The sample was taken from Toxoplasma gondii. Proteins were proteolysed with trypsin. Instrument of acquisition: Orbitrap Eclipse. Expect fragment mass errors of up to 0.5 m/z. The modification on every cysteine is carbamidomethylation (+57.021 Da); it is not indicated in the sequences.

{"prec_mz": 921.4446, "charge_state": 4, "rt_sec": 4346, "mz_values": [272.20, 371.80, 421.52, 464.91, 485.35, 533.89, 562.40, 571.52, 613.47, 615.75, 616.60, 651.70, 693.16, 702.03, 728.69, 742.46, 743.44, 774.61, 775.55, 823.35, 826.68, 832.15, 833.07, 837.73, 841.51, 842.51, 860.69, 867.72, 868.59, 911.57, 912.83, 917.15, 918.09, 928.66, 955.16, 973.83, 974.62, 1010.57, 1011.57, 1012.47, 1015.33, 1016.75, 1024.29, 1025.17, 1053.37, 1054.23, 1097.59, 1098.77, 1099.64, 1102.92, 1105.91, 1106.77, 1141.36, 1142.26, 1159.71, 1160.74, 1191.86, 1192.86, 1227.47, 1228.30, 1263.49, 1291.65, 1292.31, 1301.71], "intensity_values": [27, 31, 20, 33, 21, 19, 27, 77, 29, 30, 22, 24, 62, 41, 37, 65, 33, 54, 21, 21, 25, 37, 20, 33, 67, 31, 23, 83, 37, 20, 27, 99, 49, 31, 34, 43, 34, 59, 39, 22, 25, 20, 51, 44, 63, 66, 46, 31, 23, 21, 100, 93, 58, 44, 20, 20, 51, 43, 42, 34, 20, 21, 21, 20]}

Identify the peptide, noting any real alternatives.
RGTVAQEVSSSGAATAYTLVADGGAQHSPQSMASFSR
Estimated confidence: confident
Runners-up: -

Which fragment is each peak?
371.80 → b7 2+
421.52 → b8 2+
464.91 → b9 2+
485.35 → b5
613.47 → b6
651.70 → b14 2+
702.03 → b15 2+
742.46 → b7
743.44 → b7 isotope
832.15 → y16 2+
841.51 → b8
842.51 → b8 isotope
860.69 → b18-H2O 2+
911.57 → b9-NH3
928.66 → b9
973.83 → y19 2+
1010.57 → y9
1011.57 → y9 isotope
1015.33 → y20-H2O 2+ or b10
1024.29 → y20 2+
1097.59 → y10
1098.77 → y10 isotope
1105.91 → y21 2+
1141.36 → y22 2+
1159.71 → b12
1191.86 → y23 2+
1227.47 → y24 2+
1301.71 → b14